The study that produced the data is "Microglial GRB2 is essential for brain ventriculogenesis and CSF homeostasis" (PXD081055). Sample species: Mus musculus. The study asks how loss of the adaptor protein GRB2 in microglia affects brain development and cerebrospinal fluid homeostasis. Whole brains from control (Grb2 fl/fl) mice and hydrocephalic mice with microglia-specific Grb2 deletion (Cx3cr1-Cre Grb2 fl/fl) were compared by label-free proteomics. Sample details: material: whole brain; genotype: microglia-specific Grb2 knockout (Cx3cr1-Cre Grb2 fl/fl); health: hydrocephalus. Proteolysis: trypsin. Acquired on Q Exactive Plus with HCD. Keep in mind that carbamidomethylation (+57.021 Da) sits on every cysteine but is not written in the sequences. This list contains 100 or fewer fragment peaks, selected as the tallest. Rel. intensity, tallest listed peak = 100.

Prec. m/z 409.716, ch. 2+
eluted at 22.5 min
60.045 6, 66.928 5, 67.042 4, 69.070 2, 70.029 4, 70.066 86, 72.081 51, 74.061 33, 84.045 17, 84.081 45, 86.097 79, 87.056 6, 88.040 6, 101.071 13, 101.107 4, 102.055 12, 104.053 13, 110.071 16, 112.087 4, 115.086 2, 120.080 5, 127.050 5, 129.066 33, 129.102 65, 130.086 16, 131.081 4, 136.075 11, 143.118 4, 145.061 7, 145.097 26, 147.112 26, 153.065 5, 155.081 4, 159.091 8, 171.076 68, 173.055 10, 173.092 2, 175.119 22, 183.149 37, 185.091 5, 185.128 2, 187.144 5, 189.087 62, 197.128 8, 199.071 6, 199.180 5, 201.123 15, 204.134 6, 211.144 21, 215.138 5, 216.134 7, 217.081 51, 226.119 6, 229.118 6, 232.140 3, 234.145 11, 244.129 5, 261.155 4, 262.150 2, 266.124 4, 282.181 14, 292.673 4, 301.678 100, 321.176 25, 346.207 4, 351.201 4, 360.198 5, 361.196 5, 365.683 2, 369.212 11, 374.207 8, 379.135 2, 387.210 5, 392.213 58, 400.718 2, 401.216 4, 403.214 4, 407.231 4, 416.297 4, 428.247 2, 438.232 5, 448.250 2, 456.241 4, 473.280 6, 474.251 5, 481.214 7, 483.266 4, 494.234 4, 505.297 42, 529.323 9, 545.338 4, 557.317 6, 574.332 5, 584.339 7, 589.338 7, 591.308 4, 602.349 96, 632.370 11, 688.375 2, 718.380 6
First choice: TDPLASSK
Probability correct: 99%
Molecular formula: C34H59N9O14
Theoretical neutral mass: 817.4181 Da
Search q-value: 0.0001
Taxon: Mus musculus
Precursor neutral mass: 817.417 Da
Stretches of unproven order: T1-D2
Explained peaks: imm S (60.045), imm P (70.066), a1 (74.061), imm K-NH3 (84.081), imm L/I (86.097), imm D (88.040), imm K (101.107), y1-H2O (129.102), y1-NH3 (130.086), y1 (147.112), internal PL-CO (183.149), internal LA (185.128), a2 (189.087), b2-H2O (199.071), internal PL (211.144), y2-H2O (216.134), b2 (217.081), y2 (234.145), internal PLA (282.181), y6-H2O^2 (292.673), y6^2 (301.678), y3 (321.176), internal PLAS (369.212), y4 (392.213), internal PLASS (456.241), y5 (505.297), y6-H2O (584.339), y6 (602.349)